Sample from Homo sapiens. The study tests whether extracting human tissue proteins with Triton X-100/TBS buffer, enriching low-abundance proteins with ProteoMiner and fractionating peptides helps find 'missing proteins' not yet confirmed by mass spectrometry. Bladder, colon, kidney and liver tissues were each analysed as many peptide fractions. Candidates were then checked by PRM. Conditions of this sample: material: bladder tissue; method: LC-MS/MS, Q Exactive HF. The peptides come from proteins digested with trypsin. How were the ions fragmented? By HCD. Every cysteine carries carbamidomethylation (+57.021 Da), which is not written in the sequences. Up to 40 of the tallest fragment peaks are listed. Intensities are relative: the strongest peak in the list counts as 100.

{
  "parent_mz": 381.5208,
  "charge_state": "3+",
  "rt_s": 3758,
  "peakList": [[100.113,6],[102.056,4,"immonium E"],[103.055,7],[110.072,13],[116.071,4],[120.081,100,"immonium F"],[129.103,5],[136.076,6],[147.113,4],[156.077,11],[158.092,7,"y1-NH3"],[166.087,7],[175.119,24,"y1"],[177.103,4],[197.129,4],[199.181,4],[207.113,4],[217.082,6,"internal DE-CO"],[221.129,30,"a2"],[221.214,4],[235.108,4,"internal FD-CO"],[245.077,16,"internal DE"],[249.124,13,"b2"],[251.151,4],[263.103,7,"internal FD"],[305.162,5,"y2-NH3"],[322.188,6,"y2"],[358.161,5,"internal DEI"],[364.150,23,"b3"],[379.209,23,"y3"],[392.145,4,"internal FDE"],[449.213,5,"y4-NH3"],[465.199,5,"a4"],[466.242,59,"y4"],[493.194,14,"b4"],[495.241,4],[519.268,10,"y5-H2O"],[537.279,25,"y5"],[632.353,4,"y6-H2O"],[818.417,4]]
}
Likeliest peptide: TFDEIASGFR [confident]
Modified residues: none
Theoretical neutral mass: 1141.5404 Da
Mass error: +0.2 ppm
Explained intensity: 81%
Source protein: Solute carrier family 2, facilitated glucose transporter member 1 (SLC2A1, P11166)
Position in protein: 459-468
Observed mass: 1141.541 Da